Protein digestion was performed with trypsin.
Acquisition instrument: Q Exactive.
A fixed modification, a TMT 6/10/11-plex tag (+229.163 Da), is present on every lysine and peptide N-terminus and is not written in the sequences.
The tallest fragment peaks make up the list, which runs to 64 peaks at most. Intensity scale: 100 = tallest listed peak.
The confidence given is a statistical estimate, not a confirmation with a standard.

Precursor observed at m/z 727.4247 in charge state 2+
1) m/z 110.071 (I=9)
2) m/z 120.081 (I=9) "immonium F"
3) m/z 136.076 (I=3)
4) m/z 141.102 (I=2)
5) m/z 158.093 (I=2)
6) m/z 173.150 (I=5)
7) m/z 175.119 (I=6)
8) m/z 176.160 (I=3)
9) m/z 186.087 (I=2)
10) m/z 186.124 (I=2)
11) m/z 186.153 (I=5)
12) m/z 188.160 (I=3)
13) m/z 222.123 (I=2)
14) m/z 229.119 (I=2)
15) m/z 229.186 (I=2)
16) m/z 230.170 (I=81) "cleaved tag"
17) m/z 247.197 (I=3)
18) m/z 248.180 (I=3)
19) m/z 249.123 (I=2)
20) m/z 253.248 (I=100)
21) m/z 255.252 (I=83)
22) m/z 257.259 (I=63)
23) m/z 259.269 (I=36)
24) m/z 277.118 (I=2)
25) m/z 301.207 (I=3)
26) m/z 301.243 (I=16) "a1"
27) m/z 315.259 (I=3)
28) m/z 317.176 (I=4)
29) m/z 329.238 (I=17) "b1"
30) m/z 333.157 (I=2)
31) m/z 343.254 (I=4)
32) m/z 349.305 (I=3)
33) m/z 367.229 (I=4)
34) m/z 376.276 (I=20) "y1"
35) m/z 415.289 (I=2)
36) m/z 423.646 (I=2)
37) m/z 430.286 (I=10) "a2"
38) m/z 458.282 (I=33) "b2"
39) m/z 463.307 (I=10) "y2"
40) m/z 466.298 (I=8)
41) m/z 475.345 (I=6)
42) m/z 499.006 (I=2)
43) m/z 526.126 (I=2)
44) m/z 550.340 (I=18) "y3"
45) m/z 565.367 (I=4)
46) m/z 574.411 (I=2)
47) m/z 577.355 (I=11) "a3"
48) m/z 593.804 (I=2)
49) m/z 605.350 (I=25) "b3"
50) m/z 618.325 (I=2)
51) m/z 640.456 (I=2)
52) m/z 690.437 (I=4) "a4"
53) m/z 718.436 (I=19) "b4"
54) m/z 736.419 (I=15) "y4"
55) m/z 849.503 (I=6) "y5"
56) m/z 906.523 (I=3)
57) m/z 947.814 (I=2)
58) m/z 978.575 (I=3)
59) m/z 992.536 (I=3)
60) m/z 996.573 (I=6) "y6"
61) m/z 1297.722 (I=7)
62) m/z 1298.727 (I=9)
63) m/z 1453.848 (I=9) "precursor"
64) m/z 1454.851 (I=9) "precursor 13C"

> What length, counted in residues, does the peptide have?
It contains 8 residues.

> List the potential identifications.
1. VEFLWSSK (confidence 99%)

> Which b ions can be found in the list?
b1, b2, b3 and b4.

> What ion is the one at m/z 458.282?
m/z 458.282 is due to b2, that is, the first 2 residues (VE), charge 1+.